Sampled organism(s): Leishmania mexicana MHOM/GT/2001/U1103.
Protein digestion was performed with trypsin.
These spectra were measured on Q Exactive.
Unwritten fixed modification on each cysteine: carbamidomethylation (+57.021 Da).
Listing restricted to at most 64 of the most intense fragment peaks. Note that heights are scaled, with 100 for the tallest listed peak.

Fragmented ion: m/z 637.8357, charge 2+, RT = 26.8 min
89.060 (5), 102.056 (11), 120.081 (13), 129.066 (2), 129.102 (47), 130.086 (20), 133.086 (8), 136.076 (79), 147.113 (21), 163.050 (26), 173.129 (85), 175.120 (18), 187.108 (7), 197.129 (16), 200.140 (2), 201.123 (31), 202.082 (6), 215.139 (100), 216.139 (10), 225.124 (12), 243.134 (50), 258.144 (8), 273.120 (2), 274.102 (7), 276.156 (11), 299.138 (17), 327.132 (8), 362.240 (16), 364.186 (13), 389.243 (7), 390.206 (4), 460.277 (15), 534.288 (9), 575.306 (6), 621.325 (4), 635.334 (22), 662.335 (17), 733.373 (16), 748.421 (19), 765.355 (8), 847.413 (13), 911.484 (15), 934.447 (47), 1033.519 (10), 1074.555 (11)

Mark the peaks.
147.113 y1 +K; 362.240 y3 +SK; 534.288 y5 +GD; 635.334 y6 +T; 748.421 y7 +I; 911.484 y8 +Y; 1074.555 y9 +Y; 201.123 b2 +SI; 364.186 b3 +Y; 129.102 y1-H2O; 130.086 y1-NH3; 173.129 a2; 274.102 TGD internal; 136.076 Imm-Y

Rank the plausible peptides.
SIYYITGDSKK - high, 99%
Further peaks fit a co-eluting peptide: ELVSNASDALEK [z=2] - 243.134 b2; 276.156 y2; 460.277 y4; 575.306 y5; 662.335 y6; 733.373 y7; 847.413 y8; 934.447 y9; 1033.519 y10